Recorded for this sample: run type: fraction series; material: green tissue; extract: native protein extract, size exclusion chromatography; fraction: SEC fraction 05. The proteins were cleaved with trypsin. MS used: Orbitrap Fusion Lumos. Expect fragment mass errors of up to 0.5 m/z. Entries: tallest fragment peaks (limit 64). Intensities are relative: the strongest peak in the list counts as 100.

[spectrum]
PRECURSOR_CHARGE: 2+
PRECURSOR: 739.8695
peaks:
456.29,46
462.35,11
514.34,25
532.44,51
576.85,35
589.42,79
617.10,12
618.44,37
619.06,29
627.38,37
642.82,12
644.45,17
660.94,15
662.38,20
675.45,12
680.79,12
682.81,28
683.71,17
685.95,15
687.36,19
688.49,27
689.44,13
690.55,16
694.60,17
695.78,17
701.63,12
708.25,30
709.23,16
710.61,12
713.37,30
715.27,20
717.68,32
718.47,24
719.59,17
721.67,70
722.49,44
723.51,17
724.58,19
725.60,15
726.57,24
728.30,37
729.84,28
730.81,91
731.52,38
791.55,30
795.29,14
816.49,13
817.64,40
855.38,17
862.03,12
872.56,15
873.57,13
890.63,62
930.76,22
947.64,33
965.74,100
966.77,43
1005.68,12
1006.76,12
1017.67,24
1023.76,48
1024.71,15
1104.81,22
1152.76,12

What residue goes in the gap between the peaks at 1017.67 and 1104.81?
The difference is 87.14, which corresponds to serine (S), residue mass 87.03.

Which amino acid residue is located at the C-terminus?
Arginine, written R.

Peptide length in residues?
13 amino acid residues.

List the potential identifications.
NPYSSLEVGPLM(ox)R (0.99)

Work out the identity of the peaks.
{"462.35": "b4", "532.44": "y4", "589.42": "y5", "644.45": "b6-H2O", "688.49": "y6", "689.44": "y6 M+1", "730.81": "prec-H2O++", "791.55": "b7", "817.64": "y7", "872.56": "b8-H2O", "890.63": "b8", "930.76": "y8", "947.64": "b9", "1017.67": "y9", "1104.81": "y10"}

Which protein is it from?
Auxin transport protein BIG (BIG1-1, D8QVR5), residues 3748 to 3760; number of other genes with the same peptide: 3.

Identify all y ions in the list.
y4, y5, y6, y7, y8, y9 and y10.

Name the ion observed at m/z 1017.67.
m/z 1017.67 is identified as y9, representing the last 9 residues (SLEVGPLMR), charge 1+.

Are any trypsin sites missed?
No, none.